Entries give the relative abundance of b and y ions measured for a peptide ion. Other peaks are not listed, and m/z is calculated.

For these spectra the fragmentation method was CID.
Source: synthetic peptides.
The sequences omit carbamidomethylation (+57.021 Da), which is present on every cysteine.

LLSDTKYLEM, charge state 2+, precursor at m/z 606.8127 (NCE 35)
> 227.1754=236 b2
> 279.1009=180 y2
> 314.2074=45 b3
> 392.1850=22 y3
> 411.2238=67 b7++
> 429.2344=45 b4
> 467.7658=22 b8++
> 493.7286=56 y8++
> 530.2820=67 b5
> 532.2871=258 b9++
> 550.2706=45 y9++
> 555.2483=67 y4
> 658.3770=45 b6
> 683.3433=67 y5
> 784.3909=90 y6
> 821.4404=45 b7
> 899.4179=101 y7
> 934.5244=427 b8
> 986.4500=999 y8
> 1063.5670=427 b9
> 1099.5339=34 y9

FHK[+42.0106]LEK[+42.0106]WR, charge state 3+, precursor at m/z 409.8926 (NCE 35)
> 143.0709=40 b2++
> 175.1190=130 y1
> 181.1028=70 y2++
> 228.1237=20 b3++
> 266.1555=160 y3++
> 284.6657=120 b4++
> 285.1346=120 b2
> 330.6768=140 y4++
> 349.1870=659 b5++
> 361.1983=999 y2
> 387.2189=50 y5++
> 434.2398=689 b6++
> 455.2401=809 b3
> 472.2716=90 y6++
> 527.2795=80 b7++
> 531.3038=759 y3
> 540.8011=90 y7++
> 568.3242=280 b4
> 660.3464=220 y4
> 697.3668=100 b5
> 867.4723=50 b6

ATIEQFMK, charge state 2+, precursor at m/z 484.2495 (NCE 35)
> 147.1128=54 y1
> 173.0921=174 b2
> 278.1533=76 y2
> 286.1761=22 b3
> 398.2071=803 y6++
> 415.2187=98 b4
> 425.2217=119 y3
> 448.7310=174 y7++
> 543.2773=33 b5
> 553.2803=250 y4
> 682.3229=727 y5
> 690.3457=65 b6
> 795.4069=999 y6
> 821.3862=174 b7
> 896.4546=33 y7

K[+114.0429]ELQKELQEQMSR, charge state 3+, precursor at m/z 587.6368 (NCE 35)
> 175.1190=30 y1
> 261.1287=20 y4++
> 262.1510=120 y2
> 325.6500=10 y5++
> 371.2163=80 b5++
> 372.1878=170 b2
> 389.6793=60 y6++
> 393.1915=220 y3
> 435.7376=190 b6++
> 446.2213=70 y7++
> 485.2718=170 b3
> 492.2797=470 b7++
> 510.7426=10 y8++
> 521.2501=390 y4
> 556.3090=360 b8++
> 574.7900=230 y9++
> 613.3304=130 b4
> 620.8303=180 b9++
> 638.8193=180 y10++
> 650.2927=759 y5
> 684.8595=100 b10++
> 695.3614=999 y11++
> 741.4254=100 b5
> 750.3798=150 b11++
> 759.8827=310 y12++
> 778.3512=549 y6
> 793.8958=40 b12++
> 870.4680=110 b6
> 891.4353=130 y7
> 983.5520=90 b7
> 1020.4778=40 y8
> 1111.6106=30 b8
> 1148.5729=10 y9

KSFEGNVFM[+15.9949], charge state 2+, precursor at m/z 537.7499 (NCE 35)
> 166.0532=290 y1
> 216.1343=20 b2
> 313.1216=839 y2
> 363.2027=40 b3
> 412.1901=180 y3
> 455.2269=30 b8++
> 492.2453=270 b4
> 526.2330=40 y4
> 549.2667=30 b5
> 583.2545=240 y5
> 663.3097=110 b6
> 712.2971=70 y6
> 762.3781=849 b7
> 859.3655=30 y7
> 909.4465=999 b8

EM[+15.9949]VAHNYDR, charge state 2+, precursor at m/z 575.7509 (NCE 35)
> 175.1190=26 y1
> 277.0853=13 b2
> 292.6285=26 b5++
> 352.6592=13 y5++
> 376.1537=13 b3
> 388.1777=26 y6++
> 437.7119=26 y7++
> 453.2092=26 y3
> 511.2296=53 y8++
> 567.2521=999 y4
> 704.3110=92 y5
> 775.3482=66 y6
> 874.4166=79 y7
> 976.3829=39 b8
> 1021.4520=26 y8

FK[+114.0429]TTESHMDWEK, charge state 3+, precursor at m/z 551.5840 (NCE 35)
> 246.1343=10 b3++
> 276.1554=30 y2
> 354.6547=10 y5++
> 390.2136=150 b2
> 423.1842=140 y6++
> 462.2347=200 y3
> 466.7002=460 y7++
> 473.2249=110 b7++
> 491.2613=70 b3
> 531.2215=100 y8++
> 538.7451=90 b8++
> 577.2617=100 y4
> 581.7453=80 y9++
> 592.3090=20 b4
> 596.2586=280 b9++
> 632.2692=999 y10++
> 689.2982=110 b10++
> 708.3021=280 y5
> 721.3515=200 b5
> 753.3381=360 y11++
> 808.3835=50 b6
> 845.3610=40 y6
> 932.3931=30 y7
> 945.4424=10 b7
> 1061.4357=20 y8

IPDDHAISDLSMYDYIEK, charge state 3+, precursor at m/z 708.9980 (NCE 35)
> 276.1554=20 y2
> 325.1506=30 b6++
> 326.1711=10 b3
> 381.6927=60 b7++
> 389.2395=40 y3
> 415.7002=60 y6++
> 425.2087=20 b8++
> 481.2204=130 y7++
> 482.7222=380 b9++
> 524.7365=310 y8++
> 539.2642=230 b10++
> 552.3028=110 y4
> 578.2569=70 b5
> 581.2784=90 y9++
> 582.7802=290 b11++
> 638.7919=170 y10++
> 648.3005=360 b12++
> 649.2940=120 b6
> 667.3297=260 y5
> 682.3079=170 y11++
> 729.8321=30 b13++
> 738.8500=30 y12++
> 762.3781=100 b7
> 774.3685=30 y13++
> 787.3456=90 b14++
> 830.3931=999 y6
> 842.8980=30 y14++
> 849.4101=70 b8
> 868.8773=110 b15++
> 900.4114=20 y15++
> 925.4193=120 b16++
> 957.9249=40 y16++
> 961.4335=509 y7
> 964.4371=250 b9
> 989.9406=100 b17++
> 1006.4513=90 y17++
> 1048.4656=549 y8
> 1077.5211=180 b10
> 1161.5497=50 y9
> 1164.5531=190 b11
> 1276.5765=20 y10
> 1295.5936=20 b12
> 1363.6086=30 y11